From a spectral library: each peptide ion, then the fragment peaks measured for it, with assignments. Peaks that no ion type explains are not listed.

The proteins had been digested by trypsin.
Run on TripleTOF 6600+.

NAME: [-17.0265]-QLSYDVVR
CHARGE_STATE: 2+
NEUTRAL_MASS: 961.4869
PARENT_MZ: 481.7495
"Product m/z","Abundance","label"
"136.076","27","Imm-Y"
"175.117","17","y1+"
"197.130","10","a2+"
"223.109","15","internal SY-CO"
"251.101","5","internal SY"
"274.189","20","y2+"
"279.098","7","internal YD"
"373.254","13","y3+"
"475.220","7","b4+"
"488.282","100","y4+"
"590.237","12","b5+"
"651.340","19","y5+"
"738.380","27","y6+"
$$$$
Confidence: 99%

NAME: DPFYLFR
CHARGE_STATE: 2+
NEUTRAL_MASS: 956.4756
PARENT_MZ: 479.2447
"Product m/z","Abundance","label"
"120.079","31","Imm-F"
"185.092","19","a2+"
"213.091","19","b2+"
"311.140","13","internal FY"
"360.153","25","b3+"
"421.729","13","y6++"
"435.264","38","y3+"
"470.243","19","precursor-H2O++"
"598.337","88","y4+"
"745.410","100","y5+"
$$$$
Confidence: 95%